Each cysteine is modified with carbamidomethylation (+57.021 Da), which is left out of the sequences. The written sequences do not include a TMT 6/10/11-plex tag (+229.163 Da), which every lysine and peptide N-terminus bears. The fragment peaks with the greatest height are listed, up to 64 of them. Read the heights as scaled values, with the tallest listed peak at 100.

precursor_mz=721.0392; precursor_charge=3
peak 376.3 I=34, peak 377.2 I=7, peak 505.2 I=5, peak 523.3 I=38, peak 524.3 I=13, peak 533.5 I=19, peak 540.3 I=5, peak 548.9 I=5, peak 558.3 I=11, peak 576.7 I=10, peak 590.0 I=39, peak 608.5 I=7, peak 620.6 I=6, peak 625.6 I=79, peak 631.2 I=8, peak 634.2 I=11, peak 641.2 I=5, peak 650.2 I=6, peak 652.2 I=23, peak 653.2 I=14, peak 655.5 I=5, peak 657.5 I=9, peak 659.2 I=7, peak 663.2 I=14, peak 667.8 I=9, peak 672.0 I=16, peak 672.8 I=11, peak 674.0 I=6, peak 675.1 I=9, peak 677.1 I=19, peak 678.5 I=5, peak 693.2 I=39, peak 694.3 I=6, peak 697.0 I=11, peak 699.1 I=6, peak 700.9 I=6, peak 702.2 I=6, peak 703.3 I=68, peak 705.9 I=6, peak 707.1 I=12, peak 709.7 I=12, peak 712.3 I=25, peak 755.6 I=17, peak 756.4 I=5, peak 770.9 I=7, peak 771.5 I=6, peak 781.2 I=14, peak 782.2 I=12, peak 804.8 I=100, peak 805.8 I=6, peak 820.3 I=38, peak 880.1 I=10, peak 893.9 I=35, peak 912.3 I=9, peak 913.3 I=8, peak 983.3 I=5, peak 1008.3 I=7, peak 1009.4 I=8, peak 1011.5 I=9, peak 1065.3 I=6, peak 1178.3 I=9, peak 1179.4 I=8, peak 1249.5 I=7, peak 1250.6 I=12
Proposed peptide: QLS[Phospho]LEGAGLAMEEFK
ID confidence: secure
Mods: phosphorylation on S3
Formula: C87[13C]8H156N19[15N]2O31PS
Error: +0.7 ppm
Share of listed intensity explained: 44%
Cleavages seen: 10 of 14
From protein: Synergin gamma (Synrg, Q5SV85)
Location: 742-756
Species: Mus musculus
Precursor neutral mass: 2160.096 Da
Order not shown by the fragments: Q1-L4, G6-A7
Fragment annotation: 625.6 b10^2, 590.0 b9^2, 523.3 y2, 820.3 b13^2, 893.9 b14^2, 376.3 y1, 652.2 y3, 533.5 b8^2, 755.6 b12^2, 781.2 y4, 524.3 y2 iso1, 634.2 y3-18, 912.3 y5, 1178.3 b9, 377.2 y1 iso1, 1008.3 b7, 1249.5 b10, 770.9 b13-98^2, 1065.3 b8, 705.9 y11^2, 641.2 y10^2, 983.3 y6, 548.9 y7^2

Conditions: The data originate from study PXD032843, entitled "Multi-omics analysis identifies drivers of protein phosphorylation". In terms of species, the sample is from Mus musculus. Sample details: strain: Collaborative Cross strains (mixed in multiplex); material: liver; treatment: fasted 6 hours; extract: Fe-NTA phosphopeptide enrichment; multiplexed samples: male and female mice of 58 Collaborative Cross strains plus pooled reference. The proteins had been digested by trypsin. MS/MS fragmentation: CID. Fragment masses are of low resolution, good to about 0.5 m/z.